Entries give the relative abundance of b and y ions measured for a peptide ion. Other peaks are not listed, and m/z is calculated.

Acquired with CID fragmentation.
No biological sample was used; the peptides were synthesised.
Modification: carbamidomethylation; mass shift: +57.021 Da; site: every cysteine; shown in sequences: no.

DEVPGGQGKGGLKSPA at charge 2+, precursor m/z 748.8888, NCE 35
- 245.077,10 "b2"
- 274.140,8 "y3"
- 344.145,4 "b3"
- 402.235,3 "y4"
- 441.198,13 "b4"
- 500.283,1 "y11++"
- 515.319,3 "y5"
- 528.793,2 "y12++"
- 548.275,1 "b12++"
- 572.340,1 "y6"
- 577.320,100 "y13++"
- 612.323,3 "b13++"
- 626.854,33 "y14++"
- 629.362,6 "y7"
- 655.839,48 "b14++"
- 683.299,3 "b7"
- 691.375,20 "y15++"
- 704.365,21 "b15++"
- 740.321,23 "b8"
- 814.478,7 "y9"
- 868.416,1 "b9"
- 925.437,3 "b10"
- 942.537,1 "y10"
- 982.459,2 "b11"
- 999.558,3 "y11"
- 1056.580,4 "y12"
- 1095.543,6 "b12"
- 1153.632,33 "y13"
- 1223.638,19 "b13"
- 1310.670,8 "b14"

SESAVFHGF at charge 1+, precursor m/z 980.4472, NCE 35
- 360.167,34 "y3"
- 474.219,5 "b5"
- 507.235,33 "y4"
- 606.303,10 "y5"
- 621.288,7 "b6"
- 677.341,6 "y6"
- 758.347,100 "b7"
- 764.373,26 "y7"
- 815.368,56 "b8"

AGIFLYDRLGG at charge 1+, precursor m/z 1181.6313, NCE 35
- 389.218,7 "b4"
- 402.246,100 "y4"
- 502.302,4 "b5"
- 517.273,5 "y5"
- 665.366,7 "b6"
- 680.336,9 "y6"
- 780.393,15 "b7"
- 793.420,18 "y7"
- 936.494,93 "b8"
- 940.489,17 "y8"
- 1049.578,26 "b9"
- 1053.573,15 "y9"
- 1106.599,27 "b10"
- 1110.594,6 "y10"

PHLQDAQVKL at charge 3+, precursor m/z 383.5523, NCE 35
- 130.602,1 "y2++"
- 132.102,9 "y1"
- 180.136,2 "y3++"
- 235.119,22 "b2"
- 238.634,19 "b4++"
- 244.166,12 "y4++"
- 260.197,10 "y2"
- 279.684,11 "y5++"
- 296.148,35 "b5++"
- 331.666,76 "b6++"
- 337.198,10 "y6++"
- 348.203,7 "b3"
- 359.265,69 "y3"
- 395.696,23 "b7++"
- 401.227,3 "y7++"
- 445.230,7 "b8++"
- 457.769,5 "y8++"
- 476.262,13 "b4"
- 487.324,100 "y4"
- 509.277,37 "b9++"
- 526.298,2 "y9++"
- 558.361,8 "y5"
- 591.289,28 "b5"
- 662.326,13 "b6"
- 673.388,11 "y6"
- 790.384,4 "b7"
- 889.453,7 "b8"